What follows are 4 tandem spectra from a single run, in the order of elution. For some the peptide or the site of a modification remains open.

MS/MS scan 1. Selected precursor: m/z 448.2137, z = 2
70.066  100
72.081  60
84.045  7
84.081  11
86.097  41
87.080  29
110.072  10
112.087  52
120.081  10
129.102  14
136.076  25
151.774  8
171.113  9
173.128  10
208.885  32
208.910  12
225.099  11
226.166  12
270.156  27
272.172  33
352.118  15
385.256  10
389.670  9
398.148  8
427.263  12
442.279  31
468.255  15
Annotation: no ion series assigned
Sequences that fit: no confident match
Precursor neutral mass: 894.413 Da

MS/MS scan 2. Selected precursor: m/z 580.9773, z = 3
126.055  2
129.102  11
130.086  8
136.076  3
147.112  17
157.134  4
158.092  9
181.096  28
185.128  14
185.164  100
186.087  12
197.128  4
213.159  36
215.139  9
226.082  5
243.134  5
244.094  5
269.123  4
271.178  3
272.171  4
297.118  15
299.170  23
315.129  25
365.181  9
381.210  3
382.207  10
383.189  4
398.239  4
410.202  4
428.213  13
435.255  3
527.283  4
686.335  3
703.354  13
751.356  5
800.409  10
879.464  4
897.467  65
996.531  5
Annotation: no ion series assigned
Sequences that fit: none found
Precursor neutral mass: 1739.910 Da

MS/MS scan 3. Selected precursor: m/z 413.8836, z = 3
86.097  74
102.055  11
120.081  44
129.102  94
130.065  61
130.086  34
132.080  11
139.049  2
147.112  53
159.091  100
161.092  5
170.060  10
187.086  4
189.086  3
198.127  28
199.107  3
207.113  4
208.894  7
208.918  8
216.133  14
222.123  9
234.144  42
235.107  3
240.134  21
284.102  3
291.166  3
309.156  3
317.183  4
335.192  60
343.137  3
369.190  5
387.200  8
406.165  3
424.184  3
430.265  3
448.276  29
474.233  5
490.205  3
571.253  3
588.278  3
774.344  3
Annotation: no ion series assigned
Sequences that fit: no peptide assigned
Precursor neutral mass: 1238.629 Da

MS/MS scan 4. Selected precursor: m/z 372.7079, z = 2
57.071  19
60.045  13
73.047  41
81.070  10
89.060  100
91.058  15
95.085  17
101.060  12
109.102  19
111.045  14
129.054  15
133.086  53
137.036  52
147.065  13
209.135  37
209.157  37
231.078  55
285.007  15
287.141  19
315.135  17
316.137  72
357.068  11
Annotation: no ion series assigned
Sequences that fit: not identified
Precursor neutral mass: 743.401 Da

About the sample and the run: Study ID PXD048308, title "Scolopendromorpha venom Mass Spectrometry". About 5 ug whole venom digested with an all-in-one trypsin kit, spiked with digested E. coli standard proteins; nanoLC C18 60 min gradient, Q Exactive HF data-dependent top-20 HCD, positive mode. Conditions of this sample: organism: Hemiscolopendra marginata; material: whole venom; extract: tryptic digest with spiked E. coli protein standards. Protease: trypsin. Acquisition instrument: Q Exactive HF.